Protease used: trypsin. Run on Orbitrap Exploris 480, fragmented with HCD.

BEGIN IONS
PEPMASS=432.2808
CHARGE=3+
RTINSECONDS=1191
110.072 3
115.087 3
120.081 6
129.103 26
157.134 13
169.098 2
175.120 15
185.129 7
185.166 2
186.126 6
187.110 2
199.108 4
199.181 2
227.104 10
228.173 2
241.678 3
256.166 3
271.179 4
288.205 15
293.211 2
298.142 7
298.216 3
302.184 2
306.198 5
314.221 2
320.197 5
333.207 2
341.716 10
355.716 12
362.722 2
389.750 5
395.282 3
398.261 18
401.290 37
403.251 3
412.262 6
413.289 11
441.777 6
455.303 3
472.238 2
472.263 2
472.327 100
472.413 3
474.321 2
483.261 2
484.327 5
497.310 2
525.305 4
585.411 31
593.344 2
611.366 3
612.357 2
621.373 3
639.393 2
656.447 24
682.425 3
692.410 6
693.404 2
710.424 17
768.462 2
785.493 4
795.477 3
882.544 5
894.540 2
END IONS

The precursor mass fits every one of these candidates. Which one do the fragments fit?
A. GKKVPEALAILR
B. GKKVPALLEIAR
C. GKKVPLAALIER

GKKVPEALAILR, labeled A. The matched b and y ions number 19 for A, 7 for B and 7 for C.

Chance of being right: 99%
Labelled peaks: 472.327 (y(4)), 401.290 (y(3)), 585.411 (y(5)), 656.447 (y(6)), 710.424 (b(7)), 288.205 (y(2)), 175.120 (y(1)), 157.134 (internal AL-CO), 355.716 (b(7)^2), 413.289 (b(4)), 227.104 (internal PE), 298.142 (internal PEA), 185.129 (internal AL), 412.262 (b(8)^2), 186.126 (b(2)), 692.410 (b(7)-H2O), 441.777 (y(8)^2), 320.197 (b(6)^2), 882.544 (y(8)), 271.179 (y(2)-NH3), 785.493 (y(7)), 199.108 (internal PE-CO), 455.303 (y(4)-NH3), 621.373 (b(6)-H2O), 395.282 (b(4)-H2O), 682.425 (a(7)), 256.166 (internal ALA), 298.216 (internal LAI), 403.251 (b(8)-H2O^2), 768.462 (y(7)-NH3), 293.211 (y(5)^2), 228.173 (internal KV), 639.393 (b(6)), 693.404 (b(7)-NH3), 314.221 (b(3)), 169.098 (b(2)-NH3), 894.540 (b(9))